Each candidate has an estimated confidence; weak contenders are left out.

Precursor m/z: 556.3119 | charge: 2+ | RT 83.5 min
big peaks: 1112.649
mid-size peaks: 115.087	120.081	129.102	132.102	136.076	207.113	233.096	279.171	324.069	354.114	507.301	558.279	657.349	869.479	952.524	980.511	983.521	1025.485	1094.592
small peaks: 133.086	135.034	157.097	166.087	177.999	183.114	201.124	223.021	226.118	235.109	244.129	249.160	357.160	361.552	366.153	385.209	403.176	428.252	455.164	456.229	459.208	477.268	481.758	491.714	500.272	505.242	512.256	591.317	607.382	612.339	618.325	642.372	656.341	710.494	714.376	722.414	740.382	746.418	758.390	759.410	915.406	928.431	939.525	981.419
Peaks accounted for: [(132.102, "y1"), (279.171, "y2"), (607.382, "y5"), (722.414, "y6"), (869.479, "y7"), (983.521, "y8"), (505.242, "b4"), (746.418, "b6"), (980.511, "b8"), (226.118, "b2-NH3"), (481.758, "b8-H2O++"), (952.524, "a8"), (120.081, "imm(F)")]
Proposed peptide: KNFDKLSFL
ID confidence: confident, 99%
Modifications: none
Molecular formula: C53H82N12O14
Monoisotopic mass: 1110.6073 Da
Error: +1.7 ppm
Matched intensity: 22%
Bond coverage: 7 of 8
Protein match: Coatomer subunit alpha (COPA, P53621)
Residues: 698-706
Taxon: Homo sapiens
Precursor neutral mass: 1110.609 Da
Order not fixed by the main ion series: K5-L6

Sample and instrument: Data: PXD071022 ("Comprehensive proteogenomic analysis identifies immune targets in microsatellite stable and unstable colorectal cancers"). Sample origin: Homo sapiens. No protease step here; the peptides were measured undigested. The peptides were measured on Orbitrap Ascend.